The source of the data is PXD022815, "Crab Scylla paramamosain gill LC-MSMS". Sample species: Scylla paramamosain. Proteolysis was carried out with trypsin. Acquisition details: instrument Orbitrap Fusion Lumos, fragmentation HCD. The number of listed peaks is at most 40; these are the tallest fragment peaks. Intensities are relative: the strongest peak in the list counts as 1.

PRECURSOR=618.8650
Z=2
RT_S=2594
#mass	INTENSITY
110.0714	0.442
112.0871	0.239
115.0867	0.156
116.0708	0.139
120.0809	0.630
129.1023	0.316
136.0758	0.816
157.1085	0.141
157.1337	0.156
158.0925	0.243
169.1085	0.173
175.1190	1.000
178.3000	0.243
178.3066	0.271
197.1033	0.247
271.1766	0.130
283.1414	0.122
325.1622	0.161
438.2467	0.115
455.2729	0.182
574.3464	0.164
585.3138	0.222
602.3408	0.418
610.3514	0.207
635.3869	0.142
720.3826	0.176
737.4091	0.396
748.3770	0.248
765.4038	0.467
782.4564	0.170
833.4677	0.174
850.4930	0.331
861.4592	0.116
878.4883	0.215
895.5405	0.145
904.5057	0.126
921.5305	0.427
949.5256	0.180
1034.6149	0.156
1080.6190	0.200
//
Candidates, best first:
  RGQLFYLAIR (firm)
Modified residues: none; Formula: C58H93N17O13; Theoretical neutral mass: 1235.7139 Da; Precursor error: +1.3 ppm; Share of listed intensity explained: 75%
Ions assigned:
112.0871,imm(R-NH3)
120.0809,imm(F)
136.0758,imm(Y)
157.1085,y(1)-H2O+
158.0925,y(1)-NH3+
175.1190,y(1)+
197.1033,b(2)-NH3+
271.1766,y(2)-NH3+
325.1622,b(3)-NH3+
438.2467,b(4)-NH3+
455.2729,b(4)+
574.3464,a(5)+
585.3138,b(5)-NH3+
602.3408,b(5)+
610.3514,precursor-NH3++
635.3869,y(5)+
737.4091,a(6)+
748.3770,b(6)-NH3+
765.4038,b(6)+
782.4564,y(6)+
850.4930,a(7)+
861.4592,b(7)-NH3+
878.4883,b(7)+
895.5405,y(7)+
921.5305,a(8)+
949.5256,b(8)+
1080.6190,y(9)+